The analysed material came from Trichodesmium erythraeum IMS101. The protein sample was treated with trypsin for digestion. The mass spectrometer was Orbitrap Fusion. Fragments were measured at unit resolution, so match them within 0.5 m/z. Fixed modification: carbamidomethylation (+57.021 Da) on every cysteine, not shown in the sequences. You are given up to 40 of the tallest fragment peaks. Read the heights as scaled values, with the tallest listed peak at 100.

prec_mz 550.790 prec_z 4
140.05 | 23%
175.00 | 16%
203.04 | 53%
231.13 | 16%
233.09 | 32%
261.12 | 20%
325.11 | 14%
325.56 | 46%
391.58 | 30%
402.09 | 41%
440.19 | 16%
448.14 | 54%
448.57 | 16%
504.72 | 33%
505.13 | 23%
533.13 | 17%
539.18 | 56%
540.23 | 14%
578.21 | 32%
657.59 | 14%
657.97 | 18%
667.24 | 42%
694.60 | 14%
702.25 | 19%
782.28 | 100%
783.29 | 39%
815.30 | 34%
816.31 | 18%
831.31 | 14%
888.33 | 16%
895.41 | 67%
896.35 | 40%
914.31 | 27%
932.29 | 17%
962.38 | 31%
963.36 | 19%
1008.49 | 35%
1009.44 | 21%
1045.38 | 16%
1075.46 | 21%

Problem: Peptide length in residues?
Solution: It contains 18 residues.

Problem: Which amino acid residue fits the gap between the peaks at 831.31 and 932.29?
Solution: The gap equals 100.98 and corresponds to threonine (T), which has a residue mass of 101.05.

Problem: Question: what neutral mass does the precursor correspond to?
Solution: Neutral mass: 2199.131 Da; formula: (m/z − 1.00728) × 4.

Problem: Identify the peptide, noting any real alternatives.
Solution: TEDLRDTTLFLLDQHNLR
Confidence in the match: 0.99
Alternative assignments: none close

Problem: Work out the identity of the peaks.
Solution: 782.28 [y6], 895.41 [y7], 539.18 [y4], 448.14 [y7++], 203.04 [a2], 667.24 [y5], 402.09 [y3], 896.35 [y7 isotope], 783.29 [y6 isotope], 1008.49 [y8], 504.72 [y8++], 578.21 [y9++], 391.58 [y6++], 914.31 [b8-H2O], 1009.44 [y8 isotope], 702.25 [a6], 932.29 [b8], 231.13 [b2], 1045.38 [b9], 175.00 [y1], 540.23 [y4 isotope], 831.31 [b7], 657.59 [y16+++]

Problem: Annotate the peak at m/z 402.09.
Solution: The signal at m/z 402.09 corresponds to y3, namely the last 3 residues (NLR), charge 1+.

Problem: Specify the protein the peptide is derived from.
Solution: FCP1 homology domain-containing protein (Tery_3107, Q10ZT4), residues 58 to 75.